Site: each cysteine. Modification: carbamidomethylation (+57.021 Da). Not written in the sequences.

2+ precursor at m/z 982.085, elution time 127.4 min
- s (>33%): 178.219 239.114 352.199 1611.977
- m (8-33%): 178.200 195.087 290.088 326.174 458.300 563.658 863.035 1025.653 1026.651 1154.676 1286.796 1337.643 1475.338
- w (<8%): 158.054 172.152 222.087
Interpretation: THLPEVFLVKVLEPTLK
Reliability: 0.90
Other possibilities: none found
Mods: none; Molecular formula: C94H155N21O24; Intensity explained: 61%; Backbone bonds with an ion: 4 of 16; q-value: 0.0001; Protein match: Vitamin D-binding protein (GC, F6WR51); Protein positions: 370-386; Species: Macaca mulatta; Measured neutral mass: 1962.155 Da
Annotation: 239.114 b2, 326.174 PEV internal, 352.199 b3, 458.300 y4, 863.035 y15^2, 1026.651 y9, 1611.977 y14

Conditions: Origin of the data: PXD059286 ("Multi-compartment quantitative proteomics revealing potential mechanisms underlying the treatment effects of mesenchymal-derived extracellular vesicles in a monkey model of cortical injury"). Taxon: Macaca mulatta. The sample: material: depleted plasma; health: cortical injury of primary motor cortex; time: 14 days after injury (before second infusion). Digest: trypsin. Tandem mass spectra were obtained on Orbitrap Fusion Lumos by means of HCD fragmentation.